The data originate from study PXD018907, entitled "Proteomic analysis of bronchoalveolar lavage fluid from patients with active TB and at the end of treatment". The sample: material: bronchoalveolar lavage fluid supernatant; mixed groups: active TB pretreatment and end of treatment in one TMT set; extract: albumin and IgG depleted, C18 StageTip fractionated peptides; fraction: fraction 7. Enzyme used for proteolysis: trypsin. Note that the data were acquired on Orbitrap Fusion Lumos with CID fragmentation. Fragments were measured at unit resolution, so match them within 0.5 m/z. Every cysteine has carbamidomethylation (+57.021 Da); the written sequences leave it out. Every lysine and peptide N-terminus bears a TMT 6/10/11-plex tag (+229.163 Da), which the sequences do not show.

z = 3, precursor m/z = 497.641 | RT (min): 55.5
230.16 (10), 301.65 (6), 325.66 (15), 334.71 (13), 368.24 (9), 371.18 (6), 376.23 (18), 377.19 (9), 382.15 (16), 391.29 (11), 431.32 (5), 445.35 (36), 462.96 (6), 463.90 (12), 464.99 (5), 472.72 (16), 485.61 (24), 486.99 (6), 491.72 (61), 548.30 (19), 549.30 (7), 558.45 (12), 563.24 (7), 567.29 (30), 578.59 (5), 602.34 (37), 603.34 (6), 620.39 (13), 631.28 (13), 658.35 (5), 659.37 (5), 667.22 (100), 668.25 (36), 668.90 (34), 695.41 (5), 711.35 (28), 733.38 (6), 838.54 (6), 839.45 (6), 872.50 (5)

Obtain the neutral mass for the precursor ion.
The calculation (m/z − 1.00728) × 3 returns 1489.901 Da.

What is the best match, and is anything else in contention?
#1 SFVGLRPEK: almost certain

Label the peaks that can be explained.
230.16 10 ?
301.65 6 ?
325.66 15 ?
334.71 13 ?
368.24 9 ?
371.18 6 ?
376.23 18 y1
377.19 9 ?
382.15 16 ?
391.29 11 ?
431.32 5 ?
445.35 36 b6²⁺
462.96 6 ?
463.90 12 ?
464.99 5 ?
472.72 16 ?
485.61 24 ?
486.99 6 ?
491.72 61 precursor-H2O³⁺
548.30 19 ?
549.30 7 ?
558.45 12 b8²⁺
563.24 7 b3
567.29 30 ?
578.59 5 ?
602.34 37 y3
603.34 6 y3+i
620.39 13 b4
631.28 13 ?
658.35 5 ?
659.37 5 ?
667.22 100 ?
668.25 36 ?
668.90 34 ?
695.41 5 ?
711.35 28 ?
733.38 6 b5
838.54 6 ?
839.45 6 ?
872.50 5 b6-NH3

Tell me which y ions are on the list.
y1 and y3.